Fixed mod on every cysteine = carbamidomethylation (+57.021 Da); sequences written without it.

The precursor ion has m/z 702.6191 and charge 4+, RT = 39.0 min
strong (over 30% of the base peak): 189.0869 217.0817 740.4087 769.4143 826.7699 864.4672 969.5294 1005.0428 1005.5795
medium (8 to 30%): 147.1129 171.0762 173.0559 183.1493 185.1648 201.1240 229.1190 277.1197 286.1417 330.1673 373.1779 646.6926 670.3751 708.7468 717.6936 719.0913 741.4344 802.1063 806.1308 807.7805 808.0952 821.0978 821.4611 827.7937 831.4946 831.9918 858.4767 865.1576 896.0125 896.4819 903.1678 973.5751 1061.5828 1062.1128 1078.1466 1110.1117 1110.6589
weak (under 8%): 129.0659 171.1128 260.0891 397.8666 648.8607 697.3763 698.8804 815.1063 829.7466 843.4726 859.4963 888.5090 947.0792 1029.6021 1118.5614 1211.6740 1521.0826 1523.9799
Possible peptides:
1. TDLGDSPLAFEHVM(ox)TRGVRPPAPSLK, 0.90
PTMs: oxidation on M14 | Mass error: +1.3 ppm | Intensity explained: 55% | Bond coverage: 8 of 25 | Protein: Sortilin-related receptor (SORL1, Q92673)
Assigned peaks:
- 147.1129: y1
- 171.1128: internal LG
- 173.0559: internal GD
- 189.0869: a2
- 201.1240: internal SL
- 217.0817: b2
- 229.1190: internal DL
- 260.0891: internal GDS
- 277.1197: internal FE
- 286.1417: internal DLG
- 330.1673: b3
- 646.6926: y17+++
- 670.3751: y18+++
- 740.4087: y20+++
- 769.4143: y21+++
- 826.7699: y23+++
- 864.4672: y24+++
- 969.5294: y17++
- 1005.0428: y18++
- 1061.5828: y19++
- 1110.1117: y20++

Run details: This sample is of Homo sapiens origin. Proteolysis was carried out with trypsin. The spectra were recorded with HCD fragmentation.